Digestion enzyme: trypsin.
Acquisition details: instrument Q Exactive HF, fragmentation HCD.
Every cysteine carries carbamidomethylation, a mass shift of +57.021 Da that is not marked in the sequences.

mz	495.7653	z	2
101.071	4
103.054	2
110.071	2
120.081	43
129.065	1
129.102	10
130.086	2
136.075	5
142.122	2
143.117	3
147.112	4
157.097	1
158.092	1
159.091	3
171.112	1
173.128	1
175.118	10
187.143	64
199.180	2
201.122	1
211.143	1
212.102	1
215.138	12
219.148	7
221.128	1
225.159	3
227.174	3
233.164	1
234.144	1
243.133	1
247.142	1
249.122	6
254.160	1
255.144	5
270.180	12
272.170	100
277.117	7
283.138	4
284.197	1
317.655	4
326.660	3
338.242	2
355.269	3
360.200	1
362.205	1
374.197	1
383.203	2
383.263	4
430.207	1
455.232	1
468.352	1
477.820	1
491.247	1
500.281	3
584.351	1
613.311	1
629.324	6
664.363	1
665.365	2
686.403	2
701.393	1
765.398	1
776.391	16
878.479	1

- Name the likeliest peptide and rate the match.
  TLFEIDPR [99%]

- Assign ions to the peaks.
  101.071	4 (?)
103.054	2 (?)
110.071	2 (?)
120.081	43 (immonium F)
129.065	1 (?)
129.102	10 (?)
130.086	2 (?)
136.075	5 (?)
142.122	2 (?)
143.117	3 (?)
147.112	4 (?)
157.097	1 (?)
158.092	1 (y1-NH3)
159.091	3 (?)
171.112	1 (?)
173.128	1 (?)
175.118	10 (y1)
187.143	64 (a2)
199.180	2 (?)
201.122	1 (?)
211.143	1 (?)
212.102	1 (?)
215.138	12 (b2)
219.148	7 (?)
221.128	1 (?)
225.159	3 (?)
227.174	3 (?)
233.164	1 (?)
234.144	1 (?)
243.133	1 (internal EI)
247.142	1 (?)
249.122	6 (internal FE-CO)
254.160	1 (y2-H2O)
255.144	5 (y2-NH3)
270.180	12 (?)
272.170	100 (y2)
277.117	7 (internal FE)
283.138	4 (?)
284.197	1 (?)
317.655	4 (?)
326.660	3 (?)
338.242	2 (?)
355.269	3 (?)
360.200	1 (?)
362.205	1 (b3)
374.197	1 (?)
383.203	2 (?)
383.263	4 (?)
430.207	1 (?)
455.232	1 (?)
468.352	1 (?)
477.820	1 (?)
491.247	1 (b4)
500.281	3 (y4)
584.351	1 (?)
613.311	1 (?)
629.324	6 (y5)
664.363	1 (?)
665.365	2 (?)
686.403	2 (?)
701.393	1 (?)
765.398	1 (?)
776.391	16 (y6)
878.479	1 (?)

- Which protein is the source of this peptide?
  Pyruvate, phosphate dikinase regulatory protein 1, chloroplastic (RP1, O49562, Arabidopsis thaliana), residues 303 to 310 (shared; other genes: 2).

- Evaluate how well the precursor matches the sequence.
  Calculated m/z 495.7664 implies an error of -2.2 ppm.